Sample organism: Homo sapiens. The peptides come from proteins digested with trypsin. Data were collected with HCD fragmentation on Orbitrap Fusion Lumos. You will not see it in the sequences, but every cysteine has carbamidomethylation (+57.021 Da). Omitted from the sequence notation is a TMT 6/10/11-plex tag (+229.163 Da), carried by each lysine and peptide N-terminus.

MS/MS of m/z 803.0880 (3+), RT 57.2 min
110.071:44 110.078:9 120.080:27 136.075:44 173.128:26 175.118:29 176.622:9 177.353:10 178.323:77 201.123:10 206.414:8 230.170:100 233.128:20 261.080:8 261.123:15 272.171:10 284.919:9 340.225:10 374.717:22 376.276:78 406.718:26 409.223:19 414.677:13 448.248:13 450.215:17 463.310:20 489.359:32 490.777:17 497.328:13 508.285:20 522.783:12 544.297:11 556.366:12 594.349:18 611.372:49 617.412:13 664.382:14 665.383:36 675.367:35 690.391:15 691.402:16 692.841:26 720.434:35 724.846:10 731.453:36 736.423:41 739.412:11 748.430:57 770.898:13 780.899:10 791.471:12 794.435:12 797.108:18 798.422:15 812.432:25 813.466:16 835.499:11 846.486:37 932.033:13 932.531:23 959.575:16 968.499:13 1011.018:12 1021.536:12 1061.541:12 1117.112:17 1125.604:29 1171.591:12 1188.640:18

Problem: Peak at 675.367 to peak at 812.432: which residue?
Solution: Difference 137.065, in line with histidine (H) (residue mass 137.059).

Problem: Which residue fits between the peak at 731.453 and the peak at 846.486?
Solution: The gap is 115.033, which matches aspartate (D), residue mass 115.027.

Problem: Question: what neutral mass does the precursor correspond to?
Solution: From (m/z − 1.00728) × 3 we get 2406.242 Da.

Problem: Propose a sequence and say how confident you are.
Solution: {"M[+15.9949]ALNHPYFNDLDNQIK": "99%"}

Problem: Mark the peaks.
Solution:
ion	m/z
immonium H	110.07
immonium F	120.08
immonium Y	136.08
intact tag	230.17
y1	376.28
b5(2+)	406.72
b2	448.25
y2	489.36
b3-CH4SO	497.33
b4-CH4SO	611.37
y3	617.41
b4	675.37
b10(2+)	724.85
y4	731.45
b5-CH4SO	748.43
y11(2+)	798.42
b5	812.43
y5	846.49
y6	959.58
y8	1188.64

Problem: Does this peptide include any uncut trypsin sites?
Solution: None present.

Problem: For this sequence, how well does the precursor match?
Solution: Theoretical m/z 803.0875; mass error +0.6 ppm.